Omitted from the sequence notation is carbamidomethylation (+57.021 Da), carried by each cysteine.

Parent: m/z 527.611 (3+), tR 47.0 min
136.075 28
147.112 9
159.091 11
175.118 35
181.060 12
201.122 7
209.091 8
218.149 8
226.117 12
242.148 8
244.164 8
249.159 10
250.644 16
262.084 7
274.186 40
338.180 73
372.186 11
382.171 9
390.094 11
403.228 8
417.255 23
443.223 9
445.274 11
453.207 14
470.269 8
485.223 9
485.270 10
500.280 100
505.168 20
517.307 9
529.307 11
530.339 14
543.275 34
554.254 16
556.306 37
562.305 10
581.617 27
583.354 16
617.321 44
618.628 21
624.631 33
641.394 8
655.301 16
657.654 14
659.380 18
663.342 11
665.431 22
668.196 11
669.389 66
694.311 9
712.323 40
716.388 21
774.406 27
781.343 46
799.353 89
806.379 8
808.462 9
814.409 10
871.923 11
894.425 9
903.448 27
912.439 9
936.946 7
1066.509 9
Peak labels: y1 = 175.118 | y2 = 338.180 | y3 = 453.207 | y4 = 554.254 | y5 = 655.301 | y6 = 712.323 | y7 = 799.353 | y8 = 912.439 | b3 = 372.186 | b4 = 485.270 | b5 = 556.306 | b6 = 669.389 | y6-18 = 694.311 | y7-18 = 781.343 | y8-18 = 894.425 | b2-18 = 226.117 | a6 = 641.394 | Y immonium = 136.075
Putative peptide: DKQLALISGTTDYR, 0.99
Monoisotopic mass: 1579.8206 Da; Order taken from the database: D1-Q3

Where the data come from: The proteins were cleaved with trypsin. The instrument was Orbitrap Fusion Lumos, and the fragmentation method was HCD.